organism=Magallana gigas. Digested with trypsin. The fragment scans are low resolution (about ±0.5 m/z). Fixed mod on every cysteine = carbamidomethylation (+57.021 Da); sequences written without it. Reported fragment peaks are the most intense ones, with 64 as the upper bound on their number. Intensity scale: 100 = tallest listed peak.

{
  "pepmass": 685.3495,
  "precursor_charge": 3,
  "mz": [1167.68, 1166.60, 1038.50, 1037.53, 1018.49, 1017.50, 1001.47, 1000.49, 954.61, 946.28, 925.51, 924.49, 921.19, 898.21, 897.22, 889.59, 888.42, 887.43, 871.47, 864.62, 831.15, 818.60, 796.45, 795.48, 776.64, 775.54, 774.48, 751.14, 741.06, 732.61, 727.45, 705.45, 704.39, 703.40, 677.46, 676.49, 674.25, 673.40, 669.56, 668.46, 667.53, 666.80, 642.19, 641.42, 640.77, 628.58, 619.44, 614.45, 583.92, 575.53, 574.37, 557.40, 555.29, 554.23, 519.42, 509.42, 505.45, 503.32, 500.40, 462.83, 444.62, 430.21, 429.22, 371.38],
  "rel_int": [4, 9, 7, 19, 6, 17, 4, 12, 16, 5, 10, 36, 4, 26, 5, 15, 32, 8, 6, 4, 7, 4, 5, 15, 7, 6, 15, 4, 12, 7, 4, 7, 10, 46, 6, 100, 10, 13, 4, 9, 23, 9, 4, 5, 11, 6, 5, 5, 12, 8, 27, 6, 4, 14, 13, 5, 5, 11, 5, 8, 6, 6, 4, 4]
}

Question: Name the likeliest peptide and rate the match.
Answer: LPDEVLQEIENAEANELK - 0.99

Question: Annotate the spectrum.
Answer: b8 2+ at 462.83 | y4 at 503.32 | y9 2+ at 509.42 | b9 2+ at 519.42 | b5 at 554.23 | b5 isotope at 555.29 | y5 at 574.37 | y5 isotope at 575.53 | b10 2+ at 583.92 | b11 2+ at 640.77 | b12-H2O 2+ or b6 at 667.53 | b12 2+ at 676.49 | y6 at 703.40 | y6 isotope at 704.39 | b13 2+ at 741.06 | y13 2+ at 751.14 | y7 at 774.48 | y7 isotope at 775.54 | b7 at 795.48 | b7 isotope at 796.45 | y8-NH3 at 871.47 | y8 at 888.42 | y8 isotope at 889.59 | b16 2+ at 898.21 | b8 at 924.49 | b8 isotope at 925.51 | b17 2+ at 954.61 | y9-NH3 at 1000.49 | y9-NH3 isotope at 1001.47 | y9 at 1017.50 | y9 isotope at 1018.49 | b9 at 1037.53 | b9 isotope at 1038.50 | b10 at 1166.60 | b10 isotope at 1167.68

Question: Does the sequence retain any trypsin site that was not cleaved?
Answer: No, none.

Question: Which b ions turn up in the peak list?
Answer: b5, b7, b8, b9, b10, b11, b12, b13, b16 and b17.